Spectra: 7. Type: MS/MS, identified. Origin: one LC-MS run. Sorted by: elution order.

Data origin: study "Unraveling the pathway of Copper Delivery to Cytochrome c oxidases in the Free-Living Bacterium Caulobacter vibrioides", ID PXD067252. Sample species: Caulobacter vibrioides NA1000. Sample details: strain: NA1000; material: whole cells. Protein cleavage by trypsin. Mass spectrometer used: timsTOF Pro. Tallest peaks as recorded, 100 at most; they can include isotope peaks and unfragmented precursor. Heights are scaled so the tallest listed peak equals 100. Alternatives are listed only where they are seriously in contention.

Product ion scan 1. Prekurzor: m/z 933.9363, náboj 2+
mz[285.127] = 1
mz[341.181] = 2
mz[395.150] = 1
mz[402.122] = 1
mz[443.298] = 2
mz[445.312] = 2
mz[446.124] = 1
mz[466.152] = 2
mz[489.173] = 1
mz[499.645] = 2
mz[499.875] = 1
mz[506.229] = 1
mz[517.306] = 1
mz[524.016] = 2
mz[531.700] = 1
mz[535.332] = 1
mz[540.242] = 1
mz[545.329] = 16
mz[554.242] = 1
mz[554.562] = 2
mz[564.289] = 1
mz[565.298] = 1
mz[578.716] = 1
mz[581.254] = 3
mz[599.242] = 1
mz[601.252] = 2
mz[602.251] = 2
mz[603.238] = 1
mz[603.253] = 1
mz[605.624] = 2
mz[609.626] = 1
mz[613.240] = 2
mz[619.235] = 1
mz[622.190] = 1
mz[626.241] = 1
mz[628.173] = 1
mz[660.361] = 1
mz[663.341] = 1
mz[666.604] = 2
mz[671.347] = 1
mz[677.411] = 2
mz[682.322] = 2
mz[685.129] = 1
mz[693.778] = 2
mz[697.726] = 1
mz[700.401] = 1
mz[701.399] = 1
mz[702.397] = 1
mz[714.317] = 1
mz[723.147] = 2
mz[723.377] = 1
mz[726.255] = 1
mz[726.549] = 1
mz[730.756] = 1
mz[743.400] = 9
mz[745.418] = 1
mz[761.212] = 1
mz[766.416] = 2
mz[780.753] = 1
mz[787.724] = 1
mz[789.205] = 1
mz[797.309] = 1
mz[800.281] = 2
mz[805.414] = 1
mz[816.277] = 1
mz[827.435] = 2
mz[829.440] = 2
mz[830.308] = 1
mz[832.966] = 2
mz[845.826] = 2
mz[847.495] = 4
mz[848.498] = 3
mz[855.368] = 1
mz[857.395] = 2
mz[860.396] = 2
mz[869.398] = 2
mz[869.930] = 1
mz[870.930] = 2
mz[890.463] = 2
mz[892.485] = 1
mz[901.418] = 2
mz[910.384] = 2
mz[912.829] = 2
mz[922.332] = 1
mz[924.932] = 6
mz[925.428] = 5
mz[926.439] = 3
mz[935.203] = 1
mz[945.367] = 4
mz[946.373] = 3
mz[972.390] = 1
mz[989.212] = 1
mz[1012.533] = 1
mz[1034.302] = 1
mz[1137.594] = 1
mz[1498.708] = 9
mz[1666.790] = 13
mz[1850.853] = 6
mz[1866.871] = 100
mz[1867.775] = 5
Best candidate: EAPAPEGEEGAEGEAPAKK (90%)
Mods: none
Assignments:
* 443.298 = y4
* 700.401 = y7
* 701.399 = y7 isotope
* 829.440 = y8
* 910.384 = b9
* 924.932 = p-H2O++
* 925.428 = p-H2O++ isotope
* 1498.708 = y15
* 1666.790 = y17
* 1866.871 = p

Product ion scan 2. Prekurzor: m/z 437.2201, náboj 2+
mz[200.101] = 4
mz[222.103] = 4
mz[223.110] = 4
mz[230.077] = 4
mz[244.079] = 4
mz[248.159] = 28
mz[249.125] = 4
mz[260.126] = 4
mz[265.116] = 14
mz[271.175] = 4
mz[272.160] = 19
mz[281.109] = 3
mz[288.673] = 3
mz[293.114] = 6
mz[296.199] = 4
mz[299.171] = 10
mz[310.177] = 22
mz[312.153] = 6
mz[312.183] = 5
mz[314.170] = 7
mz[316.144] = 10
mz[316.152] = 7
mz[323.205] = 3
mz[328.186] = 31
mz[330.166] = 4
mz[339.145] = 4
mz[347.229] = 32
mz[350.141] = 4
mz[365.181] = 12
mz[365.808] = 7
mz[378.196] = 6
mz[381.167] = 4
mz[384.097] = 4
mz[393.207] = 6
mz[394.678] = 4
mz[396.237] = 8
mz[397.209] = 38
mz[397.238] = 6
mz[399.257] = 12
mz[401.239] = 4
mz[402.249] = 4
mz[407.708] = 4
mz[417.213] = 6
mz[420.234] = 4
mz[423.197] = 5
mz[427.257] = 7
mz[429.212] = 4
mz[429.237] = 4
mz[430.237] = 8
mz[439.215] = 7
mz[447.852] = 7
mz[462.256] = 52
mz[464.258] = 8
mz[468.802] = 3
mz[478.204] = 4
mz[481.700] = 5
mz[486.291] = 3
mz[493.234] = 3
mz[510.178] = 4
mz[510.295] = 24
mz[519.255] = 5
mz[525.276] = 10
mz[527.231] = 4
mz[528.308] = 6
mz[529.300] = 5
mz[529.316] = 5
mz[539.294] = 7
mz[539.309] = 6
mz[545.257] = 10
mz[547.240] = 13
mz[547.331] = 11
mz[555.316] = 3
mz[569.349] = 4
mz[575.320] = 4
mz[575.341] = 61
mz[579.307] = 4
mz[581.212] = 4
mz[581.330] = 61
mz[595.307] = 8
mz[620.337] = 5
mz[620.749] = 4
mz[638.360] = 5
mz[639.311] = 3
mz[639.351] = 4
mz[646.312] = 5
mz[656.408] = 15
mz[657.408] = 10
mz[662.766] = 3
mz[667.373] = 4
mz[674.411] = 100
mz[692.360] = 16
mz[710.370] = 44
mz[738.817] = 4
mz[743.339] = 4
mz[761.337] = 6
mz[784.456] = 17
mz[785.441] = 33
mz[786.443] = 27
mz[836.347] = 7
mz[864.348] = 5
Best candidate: YEALSYK (99%)
Mods: none
Assignments:
* 265.116 = a2
* 272.160 = internal ALS
* 293.114 = b2
* 310.177 = y2
* 314.170 = internal EAL
* 397.209 = y3
* 510.295 = y4
* 581.330 = y5
* 692.360 = y6-H2O
* 710.370 = y6
Likely co-fragmented peptide: AQVIDVTK, charge 2, m/z 437.25; its peaks: y2 248.159, b3 299.171, y3 347.229, y4 462.256, y5 575.341, y6 674.411

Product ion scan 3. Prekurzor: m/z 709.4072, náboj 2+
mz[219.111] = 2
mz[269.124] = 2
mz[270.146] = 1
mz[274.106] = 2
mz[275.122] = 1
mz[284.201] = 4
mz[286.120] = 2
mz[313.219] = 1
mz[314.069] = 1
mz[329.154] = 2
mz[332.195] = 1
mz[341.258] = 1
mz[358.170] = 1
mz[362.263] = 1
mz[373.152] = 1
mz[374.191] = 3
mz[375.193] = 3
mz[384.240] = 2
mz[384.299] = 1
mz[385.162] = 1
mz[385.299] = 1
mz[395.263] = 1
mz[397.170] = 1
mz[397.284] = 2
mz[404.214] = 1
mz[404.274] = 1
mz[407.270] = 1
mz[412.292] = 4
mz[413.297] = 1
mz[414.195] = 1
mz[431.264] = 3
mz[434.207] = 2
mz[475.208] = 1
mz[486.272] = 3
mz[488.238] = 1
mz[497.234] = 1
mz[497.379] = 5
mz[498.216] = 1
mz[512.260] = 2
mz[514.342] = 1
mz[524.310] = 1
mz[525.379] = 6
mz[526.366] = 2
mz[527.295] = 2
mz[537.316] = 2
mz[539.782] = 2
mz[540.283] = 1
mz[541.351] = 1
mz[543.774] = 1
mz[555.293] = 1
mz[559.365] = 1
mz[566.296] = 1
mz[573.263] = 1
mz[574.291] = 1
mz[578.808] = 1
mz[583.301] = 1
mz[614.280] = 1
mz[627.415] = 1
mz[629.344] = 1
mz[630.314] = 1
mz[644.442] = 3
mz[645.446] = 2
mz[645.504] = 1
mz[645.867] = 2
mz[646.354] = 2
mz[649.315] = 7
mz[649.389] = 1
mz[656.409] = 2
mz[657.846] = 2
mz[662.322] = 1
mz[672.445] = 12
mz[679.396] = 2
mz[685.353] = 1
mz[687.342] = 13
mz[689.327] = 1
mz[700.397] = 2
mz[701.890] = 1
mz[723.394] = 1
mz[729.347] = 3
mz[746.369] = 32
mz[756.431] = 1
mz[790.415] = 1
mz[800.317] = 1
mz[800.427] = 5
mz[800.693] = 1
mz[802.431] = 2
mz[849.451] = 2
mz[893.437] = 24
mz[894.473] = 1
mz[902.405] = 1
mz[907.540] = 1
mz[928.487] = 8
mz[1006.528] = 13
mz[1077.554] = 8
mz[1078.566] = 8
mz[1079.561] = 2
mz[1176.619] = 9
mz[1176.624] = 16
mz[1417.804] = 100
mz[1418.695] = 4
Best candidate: KIVALFPHHAER (99%)
Mods: none
Assignments:
* 332.195 = internal ALF
* 341.258 = b3
* 358.170 = y3-NH3
* 375.193 = y3
* 384.299 = a4
* 395.263 = b4-NH3
* 397.284 = internal IVAL
* 412.292 = b4
* 413.297 = b4 isotope
* 431.264 = internal VALF
* 475.208 = internal HHAE
* 497.379 = a5
* 512.260 = y4
* 525.379 = b5
* 649.315 = y5
* 672.445 = b6
* 700.397 = p-H2O++
* 729.347 = y6-NH3
* 746.369 = y6
* 893.437 = y7
* 1006.528 = y8
* 1077.554 = y9
* 1078.566 = y9 isotope
* 1079.561 = y9 2nd isotope
* 1176.624 = y10
* 1417.804 = p

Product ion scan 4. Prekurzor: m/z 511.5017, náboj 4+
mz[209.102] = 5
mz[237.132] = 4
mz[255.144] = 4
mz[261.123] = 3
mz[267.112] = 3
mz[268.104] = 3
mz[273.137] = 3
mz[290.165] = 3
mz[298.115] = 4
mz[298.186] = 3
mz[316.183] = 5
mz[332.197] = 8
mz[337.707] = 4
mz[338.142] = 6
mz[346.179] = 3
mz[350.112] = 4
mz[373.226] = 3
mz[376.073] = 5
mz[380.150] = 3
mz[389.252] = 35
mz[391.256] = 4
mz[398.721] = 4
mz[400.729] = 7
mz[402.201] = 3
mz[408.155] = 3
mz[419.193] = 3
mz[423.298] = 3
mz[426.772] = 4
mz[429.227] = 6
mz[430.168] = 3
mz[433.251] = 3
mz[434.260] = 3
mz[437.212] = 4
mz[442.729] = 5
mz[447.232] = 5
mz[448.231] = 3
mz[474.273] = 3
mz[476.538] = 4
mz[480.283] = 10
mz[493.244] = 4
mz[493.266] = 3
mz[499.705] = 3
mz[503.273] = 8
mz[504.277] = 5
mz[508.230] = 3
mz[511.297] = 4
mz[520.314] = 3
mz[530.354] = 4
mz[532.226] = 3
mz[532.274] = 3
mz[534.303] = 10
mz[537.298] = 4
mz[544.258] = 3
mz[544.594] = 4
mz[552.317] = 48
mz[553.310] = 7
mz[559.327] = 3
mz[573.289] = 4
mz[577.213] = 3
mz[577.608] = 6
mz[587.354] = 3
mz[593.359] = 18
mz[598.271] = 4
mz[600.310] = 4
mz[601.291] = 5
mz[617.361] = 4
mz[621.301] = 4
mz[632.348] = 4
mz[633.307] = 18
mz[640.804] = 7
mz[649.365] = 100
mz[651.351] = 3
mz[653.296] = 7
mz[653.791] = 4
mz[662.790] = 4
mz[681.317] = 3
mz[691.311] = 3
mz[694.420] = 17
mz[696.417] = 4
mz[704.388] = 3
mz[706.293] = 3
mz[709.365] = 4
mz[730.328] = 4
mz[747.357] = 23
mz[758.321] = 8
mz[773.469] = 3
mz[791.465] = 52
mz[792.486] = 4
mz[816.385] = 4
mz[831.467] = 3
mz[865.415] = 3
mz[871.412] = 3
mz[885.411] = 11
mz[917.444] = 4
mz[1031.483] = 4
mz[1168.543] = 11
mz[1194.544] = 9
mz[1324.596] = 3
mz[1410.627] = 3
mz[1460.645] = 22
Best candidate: IEAVVAHEYFHNWTGNR (99%)
Mods: none
Assignments:
* 346.179 = y3
* 429.227 = y4-H2O
* 447.232 = y4
* 544.258 = y13+++
* 544.594 = y13+++ isotope
* 633.307 = y5
* 653.296 = y10-H2O++
* 730.328 = y6-NH3
* 747.357 = y6
* 865.415 = y14++
* 1031.483 = y8
* 1194.544 = y9
* 1460.645 = y11

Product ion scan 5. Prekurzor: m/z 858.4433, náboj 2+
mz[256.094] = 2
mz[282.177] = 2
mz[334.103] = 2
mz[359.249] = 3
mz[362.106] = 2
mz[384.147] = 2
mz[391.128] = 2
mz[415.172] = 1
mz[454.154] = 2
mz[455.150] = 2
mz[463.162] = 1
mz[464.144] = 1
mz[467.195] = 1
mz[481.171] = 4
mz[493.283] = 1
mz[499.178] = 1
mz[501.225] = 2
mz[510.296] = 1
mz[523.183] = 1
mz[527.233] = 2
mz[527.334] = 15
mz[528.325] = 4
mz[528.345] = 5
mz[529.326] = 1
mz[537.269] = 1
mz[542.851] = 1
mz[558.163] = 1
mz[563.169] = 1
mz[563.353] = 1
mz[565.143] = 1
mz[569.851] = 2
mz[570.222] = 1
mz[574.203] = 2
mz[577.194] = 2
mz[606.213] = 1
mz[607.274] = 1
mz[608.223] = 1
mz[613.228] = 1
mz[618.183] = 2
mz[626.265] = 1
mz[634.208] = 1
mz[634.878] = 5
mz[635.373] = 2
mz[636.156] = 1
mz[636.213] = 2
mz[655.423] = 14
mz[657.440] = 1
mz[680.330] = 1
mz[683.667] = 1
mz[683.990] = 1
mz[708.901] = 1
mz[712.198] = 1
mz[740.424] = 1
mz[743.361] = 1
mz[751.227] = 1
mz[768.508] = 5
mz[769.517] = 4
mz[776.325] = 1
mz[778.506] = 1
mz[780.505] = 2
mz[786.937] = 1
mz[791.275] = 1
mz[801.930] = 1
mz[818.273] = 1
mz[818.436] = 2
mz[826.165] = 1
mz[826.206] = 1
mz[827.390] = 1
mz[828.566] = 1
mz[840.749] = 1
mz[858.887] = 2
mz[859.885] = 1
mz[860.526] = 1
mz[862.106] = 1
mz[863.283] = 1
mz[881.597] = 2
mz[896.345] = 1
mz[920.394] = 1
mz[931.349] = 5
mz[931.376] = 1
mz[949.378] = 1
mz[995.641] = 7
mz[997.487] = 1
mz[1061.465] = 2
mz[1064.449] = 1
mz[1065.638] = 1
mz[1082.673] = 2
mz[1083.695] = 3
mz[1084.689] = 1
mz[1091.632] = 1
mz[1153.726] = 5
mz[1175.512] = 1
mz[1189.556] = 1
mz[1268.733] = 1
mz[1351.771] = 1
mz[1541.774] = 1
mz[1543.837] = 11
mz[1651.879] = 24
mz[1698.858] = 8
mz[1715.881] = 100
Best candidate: GDGAM[Oxidation]DASNLLKPALAR (99%)
Mods: oxidation on M5
Assignments:
* 391.128 = internal DGAM[Oxidation]
* 499.178 = b6-CH4SO
* 510.296 = y5-NH3
* 527.334 = y5
* 563.169 = b6
* 570.222 = b7-CH4SO
* 634.208 = b7
* 634.878 = y12++
* 655.423 = y6
* 768.508 = y7
* 769.517 = y7 isotope
* 818.273 = b9-NH3
* 881.597 = y8
* 931.349 = b10-NH3
* 995.641 = y9
* 1061.465 = b11
* 1065.638 = y10-NH3
* 1082.673 = y10
* 1153.726 = y11
* 1189.556 = b12
* 1268.733 = y12
* 1351.771 = y13-CH4SO
* 1541.774 = b16
* 1543.837 = y15
* 1715.881 = p

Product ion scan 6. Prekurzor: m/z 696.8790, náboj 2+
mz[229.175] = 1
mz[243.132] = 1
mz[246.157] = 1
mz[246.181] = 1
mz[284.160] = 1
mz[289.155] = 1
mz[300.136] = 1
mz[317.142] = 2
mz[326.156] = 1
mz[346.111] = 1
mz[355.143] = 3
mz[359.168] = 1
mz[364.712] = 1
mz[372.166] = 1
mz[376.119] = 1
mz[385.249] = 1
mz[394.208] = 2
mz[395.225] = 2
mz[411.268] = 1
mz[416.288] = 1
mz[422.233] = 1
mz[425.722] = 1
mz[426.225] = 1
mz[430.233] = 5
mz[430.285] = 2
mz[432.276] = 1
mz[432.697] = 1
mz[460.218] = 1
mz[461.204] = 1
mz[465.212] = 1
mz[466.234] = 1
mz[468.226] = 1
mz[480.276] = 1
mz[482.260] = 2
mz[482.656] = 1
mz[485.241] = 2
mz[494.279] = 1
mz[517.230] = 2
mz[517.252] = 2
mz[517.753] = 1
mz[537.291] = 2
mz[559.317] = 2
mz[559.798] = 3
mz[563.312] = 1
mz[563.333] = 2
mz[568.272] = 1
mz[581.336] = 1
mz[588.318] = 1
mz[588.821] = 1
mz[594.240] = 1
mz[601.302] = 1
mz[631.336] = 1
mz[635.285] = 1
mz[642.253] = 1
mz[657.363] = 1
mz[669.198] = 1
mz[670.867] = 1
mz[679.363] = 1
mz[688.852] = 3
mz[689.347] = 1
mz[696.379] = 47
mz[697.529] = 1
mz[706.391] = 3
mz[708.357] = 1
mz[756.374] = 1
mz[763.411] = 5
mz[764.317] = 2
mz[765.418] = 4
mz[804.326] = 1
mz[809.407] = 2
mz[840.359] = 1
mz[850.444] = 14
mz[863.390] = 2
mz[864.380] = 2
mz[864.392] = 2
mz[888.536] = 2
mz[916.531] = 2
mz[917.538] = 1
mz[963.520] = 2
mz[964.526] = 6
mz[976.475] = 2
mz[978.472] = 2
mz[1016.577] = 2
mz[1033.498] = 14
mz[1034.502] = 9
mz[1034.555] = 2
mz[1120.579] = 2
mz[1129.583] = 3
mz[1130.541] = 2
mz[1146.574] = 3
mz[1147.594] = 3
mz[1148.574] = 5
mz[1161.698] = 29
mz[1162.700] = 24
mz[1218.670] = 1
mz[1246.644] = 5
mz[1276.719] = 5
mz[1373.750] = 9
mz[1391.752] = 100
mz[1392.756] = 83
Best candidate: LSTGALSGFEALAR (90%)
Mods: none
Assignments:
* 246.157 = y2
* 284.160 = b3-H2O
* 425.722 = y8++
* 426.225 = y8++ isotope
* 430.233 = b5
* 430.285 = y4
* 482.260 = y9++
* 537.291 = y11-H2O++
* 559.317 = y5
* 588.318 = y12-NH3++
* 588.821 = y12-NH3++ isotope
* 631.336 = y13-H2O++
* 706.391 = y6
* 763.411 = y7
* 850.444 = y8
* 963.520 = y9
* 1034.555 = y10
* 1129.583 = b12-H2O
* 1147.594 = b12
Likely co-fragmented peptide: DDFRTEVLGLVK, charge 2, m/z 696.38; its peaks: y2 246.181, y4 416.288, b6 764.317, b7 863.390, b8 976.475, b9 1033.498, b10 1146.574, y10 1161.698, y11 1276.719

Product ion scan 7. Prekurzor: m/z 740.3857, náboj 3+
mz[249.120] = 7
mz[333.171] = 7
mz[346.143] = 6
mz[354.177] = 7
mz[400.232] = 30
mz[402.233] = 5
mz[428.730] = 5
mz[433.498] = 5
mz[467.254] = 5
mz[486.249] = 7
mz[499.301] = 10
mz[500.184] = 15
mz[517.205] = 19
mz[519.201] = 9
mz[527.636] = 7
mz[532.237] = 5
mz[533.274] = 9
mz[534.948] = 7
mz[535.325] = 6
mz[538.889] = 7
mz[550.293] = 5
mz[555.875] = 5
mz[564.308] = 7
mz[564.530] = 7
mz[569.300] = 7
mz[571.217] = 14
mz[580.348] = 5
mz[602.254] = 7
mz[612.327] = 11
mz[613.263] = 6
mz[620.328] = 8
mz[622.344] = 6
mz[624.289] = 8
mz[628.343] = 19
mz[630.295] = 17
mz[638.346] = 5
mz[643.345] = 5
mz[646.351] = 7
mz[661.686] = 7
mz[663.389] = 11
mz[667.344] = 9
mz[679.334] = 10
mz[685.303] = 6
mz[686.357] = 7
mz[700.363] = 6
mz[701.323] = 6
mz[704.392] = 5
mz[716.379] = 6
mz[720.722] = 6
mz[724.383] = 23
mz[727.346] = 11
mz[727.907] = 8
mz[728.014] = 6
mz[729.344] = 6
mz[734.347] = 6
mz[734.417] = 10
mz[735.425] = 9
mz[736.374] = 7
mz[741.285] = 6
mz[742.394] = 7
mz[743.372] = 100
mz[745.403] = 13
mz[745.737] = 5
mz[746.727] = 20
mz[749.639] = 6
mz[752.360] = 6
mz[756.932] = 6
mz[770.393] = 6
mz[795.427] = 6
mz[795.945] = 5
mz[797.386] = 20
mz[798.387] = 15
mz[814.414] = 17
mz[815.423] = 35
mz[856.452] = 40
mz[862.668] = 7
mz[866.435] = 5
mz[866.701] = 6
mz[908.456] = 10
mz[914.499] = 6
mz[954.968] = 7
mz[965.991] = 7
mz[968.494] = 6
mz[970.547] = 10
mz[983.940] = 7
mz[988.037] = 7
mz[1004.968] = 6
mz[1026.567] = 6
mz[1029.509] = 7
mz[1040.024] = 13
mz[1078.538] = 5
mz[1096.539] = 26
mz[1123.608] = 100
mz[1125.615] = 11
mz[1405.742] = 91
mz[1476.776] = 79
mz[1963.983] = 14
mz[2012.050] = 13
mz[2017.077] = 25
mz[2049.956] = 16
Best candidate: NGDMVLLAPGQPGIIDEVPAGR (99%)
Mods: none
Assignments:
* 346.143 = internal DMV
* 354.177 = internal APGQ
* 400.232 = y4
* 428.730 = y8++
* 499.301 = y5
* 500.184 = b5-NH3
* 517.205 = b5
* 613.263 = b6-NH3
* 628.343 = y6
* 630.295 = b6
* 743.372 = b7
* 795.427 = y16++
* 797.386 = b8-NH3
* 798.387 = b8-NH3 isotope
* 814.414 = b8
* 856.452 = y8
* 968.494 = b10
* 1026.567 = y10
* 1078.538 = b11-H2O
* 1096.539 = b11
* 1123.608 = y11
* 1405.742 = y14
* 1476.776 = b15